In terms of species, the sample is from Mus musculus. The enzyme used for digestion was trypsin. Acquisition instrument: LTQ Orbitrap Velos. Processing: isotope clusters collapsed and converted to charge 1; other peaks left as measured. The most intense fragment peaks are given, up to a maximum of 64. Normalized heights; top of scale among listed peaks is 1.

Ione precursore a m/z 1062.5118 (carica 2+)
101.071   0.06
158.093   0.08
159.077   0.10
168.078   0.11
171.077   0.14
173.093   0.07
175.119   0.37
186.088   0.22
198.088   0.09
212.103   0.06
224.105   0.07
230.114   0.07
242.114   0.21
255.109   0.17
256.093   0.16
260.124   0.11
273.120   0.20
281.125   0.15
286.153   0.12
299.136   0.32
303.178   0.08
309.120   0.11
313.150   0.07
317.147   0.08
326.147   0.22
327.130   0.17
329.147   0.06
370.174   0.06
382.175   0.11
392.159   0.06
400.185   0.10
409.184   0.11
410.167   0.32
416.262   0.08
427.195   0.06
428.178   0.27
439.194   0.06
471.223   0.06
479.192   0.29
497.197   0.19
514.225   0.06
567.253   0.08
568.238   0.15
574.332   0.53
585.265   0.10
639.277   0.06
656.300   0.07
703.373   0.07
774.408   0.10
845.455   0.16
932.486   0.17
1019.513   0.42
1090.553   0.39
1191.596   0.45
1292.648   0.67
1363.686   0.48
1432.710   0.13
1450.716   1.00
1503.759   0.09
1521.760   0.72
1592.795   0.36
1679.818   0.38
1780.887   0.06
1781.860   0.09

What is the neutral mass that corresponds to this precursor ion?
Computed: 2123.009 Da. Method: (m/z − 1.00728) × 2.

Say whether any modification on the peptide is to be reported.
Negative.

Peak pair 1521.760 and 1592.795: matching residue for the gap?
The spacing comes out at 71.035. That corresponds to alanine (A), residue mass 71.037.

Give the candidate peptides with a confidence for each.
#1 QGSATSAASATTASSAAEGTLQR (very strong)

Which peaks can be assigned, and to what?
y1 = 175.119; y2 = 303.178; y3 = 416.262; y5 = 574.332; y6 = 703.373; y7 = 774.408; y8 = 845.455; y9 = 932.486; y10 = 1019.513; y11 = 1090.553; y12 = 1191.596; y13 = 1292.648; y14 = 1363.686; y15 = 1450.716; y16 = 1521.760; y17 = 1592.795; y18 = 1679.818; y19 = 1780.887; b2 = 186.088; b3 = 273.120; y2-NH3 = 286.153; y15-H2O = 1432.710; y16-H2O = 1503.759; b2-H2O = 168.078; b3-H2O = 255.109; b3-NH3 = 256.093; b4-H2O = 326.147; b4-NH3 = 327.130; b5-H2O = 427.195; b5-NH3 = 428.178; b6-H2O = 514.225; b7-H2O = 585.265; b8-H2O = 656.300; a1 = 101.071; a2 = 158.093; int SA = 159.077; int AT = 173.093; int SAA-H2O = 212.103; int SAA = 230.114; int SAT-H2O = 242.114; int SAT = 260.124; int GSAT = 317.147; int AAEG = 329.147

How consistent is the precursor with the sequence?
The deviation from the calculated m/z of 1062.5118 is 0.0 ppm.

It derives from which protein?
Dual specificity protein phosphatase 15 (Dusp15, Q8R4V2), residues 177 to 199.

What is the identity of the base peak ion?
Peak at m/z 1450.716, assigned y15: the last 15 residues (SATTASSAAEGTLQR), charge 1+.

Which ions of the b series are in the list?
b2 and b3.